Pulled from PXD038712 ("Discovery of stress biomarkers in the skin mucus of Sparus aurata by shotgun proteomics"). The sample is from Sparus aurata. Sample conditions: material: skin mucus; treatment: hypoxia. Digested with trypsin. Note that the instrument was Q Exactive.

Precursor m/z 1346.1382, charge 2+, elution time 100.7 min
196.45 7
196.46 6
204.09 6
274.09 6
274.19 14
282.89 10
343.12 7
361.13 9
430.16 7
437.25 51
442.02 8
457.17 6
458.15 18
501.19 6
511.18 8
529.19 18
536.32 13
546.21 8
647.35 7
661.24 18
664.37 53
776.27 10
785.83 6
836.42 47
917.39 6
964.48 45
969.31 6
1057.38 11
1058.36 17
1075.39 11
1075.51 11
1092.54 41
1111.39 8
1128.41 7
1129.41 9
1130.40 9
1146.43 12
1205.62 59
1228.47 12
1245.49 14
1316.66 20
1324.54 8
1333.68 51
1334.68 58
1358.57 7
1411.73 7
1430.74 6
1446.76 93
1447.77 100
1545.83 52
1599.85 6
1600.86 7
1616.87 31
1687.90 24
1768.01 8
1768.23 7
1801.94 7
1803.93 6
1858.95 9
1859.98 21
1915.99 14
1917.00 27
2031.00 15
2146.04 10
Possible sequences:
1. TGSDNADN[Deamidated]GGNAAVLQLQQGDQVYVR: 99%
Chemical formula: C110H175N35O44; Calculated monoisotopic mass: 2690.2532 Da; Share of listed intensity explained: 87%; Backbone bonds with an ion: 19 of 25; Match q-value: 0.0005; From protein: Complement C1q-like protein 4 (LOC115589661, A0A671VX03); Position in protein: 91-116; Species: Sparus aurata; Precursor neutral mass: 2690.262 Da
Interpreted peaks: 274.19 y2; 343.12 b4-H2O; 361.13 b4; 437.25 y3; 457.17 b5-H2O; 458.15 b5-NH3; 529.19 b6-NH3; 536.32 y4; 546.21 b6; 647.35 y5-NH3; 661.24 b7; 664.37 y5; 776.27 b8; 836.42 y7; 964.48 y8; 1057.38 b12-H2O; 1058.36 b12-NH3; 1075.39 b12; 1075.51 y9-NH3; 1092.54 y9; 1128.41 b13-H2O; 1129.41 b13-NH3; 1130.40 b13-NH3 13C; 1146.43 b13; 1205.62 y10; 1228.47 b14-NH3; 1245.49 b14; 1316.66 y11-NH3; 1333.68 y11; 1334.68 y11 13C; 1358.57 b15; 1446.76 y12; 1447.77 y12 13C; 1545.83 y13; 1599.85 y14-NH3; 1616.87 y14; 1687.90 y15; 1801.94 y16; 1858.95 y17; 1915.99 y18; 1917.00 y18 13C; 2031.00 y19; 2146.04 y20